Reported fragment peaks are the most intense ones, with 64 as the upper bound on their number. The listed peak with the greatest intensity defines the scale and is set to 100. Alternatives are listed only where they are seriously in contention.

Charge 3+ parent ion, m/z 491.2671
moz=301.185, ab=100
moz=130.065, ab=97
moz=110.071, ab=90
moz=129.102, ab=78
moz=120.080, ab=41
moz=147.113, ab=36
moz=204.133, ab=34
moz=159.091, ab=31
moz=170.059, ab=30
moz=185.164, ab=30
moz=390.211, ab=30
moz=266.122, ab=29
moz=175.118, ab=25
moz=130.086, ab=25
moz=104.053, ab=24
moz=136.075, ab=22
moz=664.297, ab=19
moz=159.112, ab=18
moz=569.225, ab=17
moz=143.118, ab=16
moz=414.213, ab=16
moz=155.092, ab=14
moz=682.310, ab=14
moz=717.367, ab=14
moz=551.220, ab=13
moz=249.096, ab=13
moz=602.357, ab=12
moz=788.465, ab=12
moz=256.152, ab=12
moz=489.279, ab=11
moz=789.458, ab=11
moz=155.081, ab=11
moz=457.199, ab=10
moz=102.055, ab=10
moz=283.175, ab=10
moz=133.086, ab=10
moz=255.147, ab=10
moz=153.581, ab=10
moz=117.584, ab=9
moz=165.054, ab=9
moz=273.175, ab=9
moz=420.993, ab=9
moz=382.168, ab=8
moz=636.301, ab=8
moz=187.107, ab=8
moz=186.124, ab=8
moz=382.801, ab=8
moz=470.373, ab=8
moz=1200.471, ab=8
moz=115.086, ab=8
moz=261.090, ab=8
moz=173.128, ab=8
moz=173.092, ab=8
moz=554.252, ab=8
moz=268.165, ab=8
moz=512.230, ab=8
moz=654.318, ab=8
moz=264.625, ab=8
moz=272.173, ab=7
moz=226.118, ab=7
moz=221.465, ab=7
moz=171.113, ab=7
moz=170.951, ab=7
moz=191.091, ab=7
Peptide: QAAEQGVSVIVWGK (fairly confident)
Calculated mass: 1470.7831 Da; Explained intensity: 25%; Bond coverage: 6 of 13; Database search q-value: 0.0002; Organism: Nitrospira moscoviensis
Fragment ions:
moz=301.185, ab=100, assignment=?
moz=130.065, ab=97, assignment=?
moz=110.071, ab=90, assignment=?
moz=129.102, ab=78, assignment=y1-H2O
moz=120.080, ab=41, assignment=?
moz=147.113, ab=36, assignment=y1
moz=204.133, ab=34, assignment=y2
moz=159.091, ab=31, assignment=immonium W
moz=170.059, ab=30, assignment=?
moz=185.164, ab=30, assignment=?
moz=390.211, ab=30, assignment=y3
moz=266.122, ab=29, assignment=?
moz=175.118, ab=25, assignment=?
moz=130.086, ab=25, assignment=y1-NH3
moz=104.053, ab=24, assignment=?
moz=136.075, ab=22, assignment=?
moz=664.297, ab=19, assignment=?
moz=159.112, ab=18, assignment=?
moz=569.225, ab=17, assignment=?
moz=143.118, ab=16, assignment=?
moz=414.213, ab=16, assignment=?
moz=155.092, ab=14, assignment=?
moz=682.310, ab=14, assignment=?
moz=717.367, ab=14, assignment=?
moz=551.220, ab=13, assignment=?
moz=249.096, ab=13, assignment=?
moz=602.357, ab=12, assignment=y5
moz=788.465, ab=12, assignment=y7
moz=256.152, ab=12, assignment=?
moz=489.279, ab=11, assignment=y4
moz=789.458, ab=11, assignment=?
moz=155.081, ab=11, assignment=?
moz=457.199, ab=10, assignment=?
moz=102.055, ab=10, assignment=immonium E
moz=283.175, ab=10, assignment=?
moz=133.086, ab=10, assignment=?
moz=255.147, ab=10, assignment=?
moz=153.581, ab=10, assignment=?
moz=117.584, ab=9, assignment=?
moz=165.054, ab=9, assignment=?
moz=273.175, ab=9, assignment=?
moz=420.993, ab=9, assignment=?
moz=382.168, ab=8, assignment=b4-H2O
moz=636.301, ab=8, assignment=?
moz=187.107, ab=8, assignment=y2-NH3
moz=186.124, ab=8, assignment=y2-H2O
moz=382.801, ab=8, assignment=?
moz=470.373, ab=8, assignment=?
moz=1200.471, ab=8, assignment=?
moz=115.086, ab=8, assignment=?
moz=261.090, ab=8, assignment=?
moz=173.128, ab=8, assignment=?
moz=173.092, ab=8, assignment=?
moz=554.252, ab=8, assignment=?
moz=268.165, ab=8, assignment=?
moz=512.230, ab=8, assignment=?
moz=654.318, ab=8, assignment=?
moz=264.625, ab=8, assignment=?
moz=272.173, ab=7, assignment=?
moz=226.118, ab=7, assignment=?
moz=221.465, ab=7, assignment=?
moz=171.113, ab=7, assignment=?
moz=170.951, ab=7, assignment=?
moz=191.091, ab=7, assignment=?

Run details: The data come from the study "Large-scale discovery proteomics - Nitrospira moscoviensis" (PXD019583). The sample derives from Nitrospira moscoviensis. The sample: run type: fraction series; strain: M-1; genome: NZ_CP011801.1; material: cells; medium: NOB mineral salts medium with nitrite; setting: membrane bioreactor, steady state; extract: soluble protein fraction, high pH reversed-phase fractionated; fraction: high pH fraction 6. The sample was digested using trypsin. The data come from Q Exactive.